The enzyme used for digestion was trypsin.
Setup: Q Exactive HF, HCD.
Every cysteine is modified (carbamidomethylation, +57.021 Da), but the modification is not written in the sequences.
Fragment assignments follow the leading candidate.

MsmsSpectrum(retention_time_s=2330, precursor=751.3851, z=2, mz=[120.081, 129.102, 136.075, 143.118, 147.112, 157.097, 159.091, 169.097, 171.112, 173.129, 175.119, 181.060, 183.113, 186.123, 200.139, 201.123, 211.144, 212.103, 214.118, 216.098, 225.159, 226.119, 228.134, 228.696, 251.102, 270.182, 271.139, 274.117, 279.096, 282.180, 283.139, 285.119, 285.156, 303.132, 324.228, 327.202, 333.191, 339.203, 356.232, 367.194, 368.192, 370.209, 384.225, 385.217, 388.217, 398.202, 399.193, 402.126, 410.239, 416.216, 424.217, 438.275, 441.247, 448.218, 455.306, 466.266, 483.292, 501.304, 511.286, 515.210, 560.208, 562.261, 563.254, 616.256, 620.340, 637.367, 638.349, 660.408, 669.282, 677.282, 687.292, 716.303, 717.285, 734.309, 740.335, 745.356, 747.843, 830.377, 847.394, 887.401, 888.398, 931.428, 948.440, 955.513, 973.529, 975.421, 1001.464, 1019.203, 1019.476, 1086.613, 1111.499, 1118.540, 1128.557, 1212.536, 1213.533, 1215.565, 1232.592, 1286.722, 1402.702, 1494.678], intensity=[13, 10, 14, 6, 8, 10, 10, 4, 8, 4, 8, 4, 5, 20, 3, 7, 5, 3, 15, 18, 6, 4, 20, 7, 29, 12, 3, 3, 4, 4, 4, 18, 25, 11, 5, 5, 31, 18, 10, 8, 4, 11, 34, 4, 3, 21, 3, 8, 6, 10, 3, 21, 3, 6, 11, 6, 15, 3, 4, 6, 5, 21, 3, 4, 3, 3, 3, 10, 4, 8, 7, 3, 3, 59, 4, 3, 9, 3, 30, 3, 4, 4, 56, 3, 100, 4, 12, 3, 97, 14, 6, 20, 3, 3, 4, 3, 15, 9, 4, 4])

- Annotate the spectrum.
    147.11 y1
  333.19 y2
  448.22 y3
  562.26 y4
  677.28 y5
  734.31 y6
  847.39 y7
  948.44 y8
  1019.48 y9
  1118.54 y10
  1232.59 y11
  1402.70 y13
  157.10 b2
  270.18 b3
  384.23 b4
  483.29 b5
  716.30 y6-H2O
  717.29 y6-NH3
  1001.46 y9-H2O
  1215.57 y11-NH3
  367.19 b4-NH3
  466.27 b5-NH3
  637.37 b7-H2O
  638.35 b7-NH3
  129.10 a2
  143.12 internal GL-CO
  171.11 internal GL
  186.12 internal NV-CO
  200.14 internal LN-CO
  214.12 internal NV
  228.13 internal LN
  285.16 internal GLN
  327.20 internal LNV
  402.13 internal GDND
  159.09 W immonium

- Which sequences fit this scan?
  #1 VGLNVATIGDNDWK | 99%

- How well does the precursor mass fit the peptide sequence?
  That is an error of -1.1 ppm, since the calculated m/z is 751.3859.

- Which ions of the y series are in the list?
  y1, y2, y3, y4, y5, y6, y7, y8, y9, y10, y11 and y13.